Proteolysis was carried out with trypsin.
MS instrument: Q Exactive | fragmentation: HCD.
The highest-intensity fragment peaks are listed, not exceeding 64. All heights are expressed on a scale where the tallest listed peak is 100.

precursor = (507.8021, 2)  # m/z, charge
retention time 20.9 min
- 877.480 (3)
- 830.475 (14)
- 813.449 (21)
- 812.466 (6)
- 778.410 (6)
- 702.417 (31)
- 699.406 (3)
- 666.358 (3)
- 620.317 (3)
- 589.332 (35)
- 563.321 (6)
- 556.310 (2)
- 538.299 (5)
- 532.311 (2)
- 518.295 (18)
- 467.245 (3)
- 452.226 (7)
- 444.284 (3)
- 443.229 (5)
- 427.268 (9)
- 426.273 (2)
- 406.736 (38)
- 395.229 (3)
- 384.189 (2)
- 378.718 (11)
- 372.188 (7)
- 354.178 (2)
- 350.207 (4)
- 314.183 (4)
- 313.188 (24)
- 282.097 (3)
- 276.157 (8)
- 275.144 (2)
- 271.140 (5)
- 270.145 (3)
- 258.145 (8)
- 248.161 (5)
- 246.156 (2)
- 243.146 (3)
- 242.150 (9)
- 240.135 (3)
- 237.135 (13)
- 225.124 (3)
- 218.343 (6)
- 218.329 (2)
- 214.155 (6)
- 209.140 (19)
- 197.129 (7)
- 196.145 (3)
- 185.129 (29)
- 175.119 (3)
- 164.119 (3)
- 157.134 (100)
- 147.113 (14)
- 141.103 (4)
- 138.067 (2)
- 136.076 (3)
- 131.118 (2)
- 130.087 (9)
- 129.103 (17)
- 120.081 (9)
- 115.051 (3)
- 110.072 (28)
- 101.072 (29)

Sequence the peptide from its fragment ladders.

Precursor m/z 507.8021, charge 2+, neutral mass 1013.590 Da.

The y series goes from the C-terminus, and its starting value is water plus a proton (19.018):
y1 147.113: +128.095 = K
y2 276.157: +129.044 = E
y ion 518.295: +242.138 = possibly E + L/I, or K + N
y ion 589.332: +71.037 = A
y ion 702.417: +113.085 = L/I
y ion 830.475: +128.058 = Q
From the end of the y ladder to the whole peptide (MH+): 184.12 = possibly A + L/I

In the b series, reading runs from the N-terminus and begins at a proton (1.007):
b2 185.129: +184.122 = possibly A + L/I
b3 313.188: +128.059 = Q
b4 426.273: +113.085 = L/I

Partial sequence: {184.122}QLA{242.138}EK. Read L as L or I.

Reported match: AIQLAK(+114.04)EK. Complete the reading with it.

184.122: AI, 184.121 by calculation
242.138: K(+114.04), 242.138 by calculation
Total: 1013.587 Da calculated, 1013.590 Da from the precursor.

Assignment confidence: confident
Assignments: y1 147.113, y2 276.157, y3 518.295, y4 589.332, y5 702.417, y6 830.475, b2 185.129, b3 313.188, b4 426.273, y1-H2O 129.103, y1-NH3 130.087, y2-H2O 258.145, y6-H2O 812.466, y6-NH3 813.449, y6-H2O++ 406.736, a2 157.134, internal IQ-CO 214.155, internal IQ 242.150, internal AK(+114.04) 314.183, internal K(+114.04)E-H2O 354.178, internal K(+114.04)E 372.188, internal LAK(+114.04) 427.268, internal AK(+114.04)E 443.229, internal LAK(+114.04)E 556.310, imm(Q) 101.072